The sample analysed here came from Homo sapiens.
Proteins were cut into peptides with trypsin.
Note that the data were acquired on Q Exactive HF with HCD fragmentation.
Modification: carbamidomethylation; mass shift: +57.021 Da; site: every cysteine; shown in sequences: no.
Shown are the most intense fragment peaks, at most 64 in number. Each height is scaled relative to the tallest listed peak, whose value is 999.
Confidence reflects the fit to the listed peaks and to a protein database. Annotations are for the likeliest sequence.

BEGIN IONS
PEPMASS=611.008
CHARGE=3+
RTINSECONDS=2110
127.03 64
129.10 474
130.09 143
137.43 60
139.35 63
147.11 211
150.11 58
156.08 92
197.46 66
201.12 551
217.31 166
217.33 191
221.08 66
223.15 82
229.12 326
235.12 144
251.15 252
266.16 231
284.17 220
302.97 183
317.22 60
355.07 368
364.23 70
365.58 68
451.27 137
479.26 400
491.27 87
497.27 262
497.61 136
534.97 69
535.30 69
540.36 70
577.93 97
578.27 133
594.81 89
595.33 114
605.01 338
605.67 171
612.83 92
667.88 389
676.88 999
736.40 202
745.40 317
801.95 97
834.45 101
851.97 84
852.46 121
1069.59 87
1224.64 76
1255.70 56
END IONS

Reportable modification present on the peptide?
No, there is none to report.

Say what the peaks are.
{"y1 +K": 147.11, "y2 +H": 284.17, "y4 +KK": 540.36, "y10": 1255.70, "y11^2+ +P": 676.88, "y12^2+ +H": 745.40, "y12^3+": 497.27, "y13^2+ +L": 801.95, "b2 +DL": 229.12, "b4 +LH": 479.26, "y1-H2O": 129.10, "y1-NH3": 130.09, "y2-H2O": 266.16, "y11-H2O^2+": 667.88, "y12-H2O^2+": 736.40, "b14-NH3^2+": 834.45, "a2": 201.12, "a4": 451.27, "prec-H2O^3+": 605.01, "int. LH-CO": 223.15, "int. HP": 235.12, "int. LH": 251.15, "int. LLH": 364.23}

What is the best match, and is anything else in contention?
1. DLLHPSLEEEKKKHK	99%